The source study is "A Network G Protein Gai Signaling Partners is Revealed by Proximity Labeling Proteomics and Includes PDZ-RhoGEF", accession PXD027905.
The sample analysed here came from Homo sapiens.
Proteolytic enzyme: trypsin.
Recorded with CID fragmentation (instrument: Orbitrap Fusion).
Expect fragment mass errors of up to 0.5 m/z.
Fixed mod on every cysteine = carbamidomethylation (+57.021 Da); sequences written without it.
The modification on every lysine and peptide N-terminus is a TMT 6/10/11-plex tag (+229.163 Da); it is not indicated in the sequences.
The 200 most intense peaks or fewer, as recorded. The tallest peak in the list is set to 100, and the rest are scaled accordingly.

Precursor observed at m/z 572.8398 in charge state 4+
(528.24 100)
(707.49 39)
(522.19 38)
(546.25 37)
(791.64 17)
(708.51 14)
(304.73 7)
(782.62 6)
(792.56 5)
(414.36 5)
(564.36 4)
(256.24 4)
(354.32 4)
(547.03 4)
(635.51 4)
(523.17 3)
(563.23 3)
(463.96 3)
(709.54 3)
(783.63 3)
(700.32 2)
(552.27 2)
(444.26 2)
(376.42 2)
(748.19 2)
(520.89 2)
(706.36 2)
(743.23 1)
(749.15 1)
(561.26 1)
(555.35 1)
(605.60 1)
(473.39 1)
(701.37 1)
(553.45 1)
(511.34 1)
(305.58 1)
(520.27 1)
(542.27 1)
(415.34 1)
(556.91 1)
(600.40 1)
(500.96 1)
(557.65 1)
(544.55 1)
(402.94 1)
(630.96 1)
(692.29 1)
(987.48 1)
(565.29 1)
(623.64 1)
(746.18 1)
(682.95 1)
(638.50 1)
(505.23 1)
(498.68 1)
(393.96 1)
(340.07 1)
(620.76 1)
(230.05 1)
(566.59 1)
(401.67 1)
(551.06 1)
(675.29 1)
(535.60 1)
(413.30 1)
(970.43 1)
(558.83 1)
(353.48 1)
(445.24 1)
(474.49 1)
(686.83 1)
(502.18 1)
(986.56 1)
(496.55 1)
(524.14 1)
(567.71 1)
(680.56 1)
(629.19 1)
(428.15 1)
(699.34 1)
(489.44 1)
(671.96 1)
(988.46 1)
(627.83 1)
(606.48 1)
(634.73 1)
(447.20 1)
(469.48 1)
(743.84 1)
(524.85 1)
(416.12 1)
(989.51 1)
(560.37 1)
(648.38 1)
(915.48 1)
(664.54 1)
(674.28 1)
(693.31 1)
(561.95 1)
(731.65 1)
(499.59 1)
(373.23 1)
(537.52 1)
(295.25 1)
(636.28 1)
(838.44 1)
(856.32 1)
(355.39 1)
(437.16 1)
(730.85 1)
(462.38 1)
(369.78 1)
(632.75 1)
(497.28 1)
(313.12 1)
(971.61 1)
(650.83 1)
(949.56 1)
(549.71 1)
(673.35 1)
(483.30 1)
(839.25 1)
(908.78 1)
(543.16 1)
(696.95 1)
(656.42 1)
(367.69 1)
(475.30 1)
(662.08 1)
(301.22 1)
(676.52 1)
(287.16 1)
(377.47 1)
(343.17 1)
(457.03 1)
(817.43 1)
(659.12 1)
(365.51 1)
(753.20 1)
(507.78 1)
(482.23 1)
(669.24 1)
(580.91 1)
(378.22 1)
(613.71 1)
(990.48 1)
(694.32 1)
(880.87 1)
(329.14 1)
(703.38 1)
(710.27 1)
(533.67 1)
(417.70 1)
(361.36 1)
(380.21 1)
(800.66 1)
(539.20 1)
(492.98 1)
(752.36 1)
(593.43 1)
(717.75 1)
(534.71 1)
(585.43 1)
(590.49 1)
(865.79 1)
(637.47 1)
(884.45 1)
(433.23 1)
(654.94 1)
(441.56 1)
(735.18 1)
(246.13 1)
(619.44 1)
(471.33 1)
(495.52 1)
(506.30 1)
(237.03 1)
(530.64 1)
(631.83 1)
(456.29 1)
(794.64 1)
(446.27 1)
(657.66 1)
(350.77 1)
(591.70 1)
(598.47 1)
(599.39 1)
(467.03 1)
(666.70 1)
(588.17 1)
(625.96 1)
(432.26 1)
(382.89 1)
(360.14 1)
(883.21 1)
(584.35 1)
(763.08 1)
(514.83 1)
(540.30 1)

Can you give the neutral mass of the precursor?
2287.330 Da = 4 × (m/z − 1.00728).

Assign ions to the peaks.
414.36 (b2) | 415.34 (b2 isotope) | 463.96 (y6^2+) | 522.19 (y12-H2O^3+) | 528.24 (y12^3+) | 635.51 (y9^2+) | 707.49 (b5) | 708.51 (b5 isotope) | 782.62 (y12-H2O^2+) | 791.64 (y12^2+)

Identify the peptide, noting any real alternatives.
ALPPVPSQDDIPLSRPK
Probability correct: 99%

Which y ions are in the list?
y6, y9 and y12.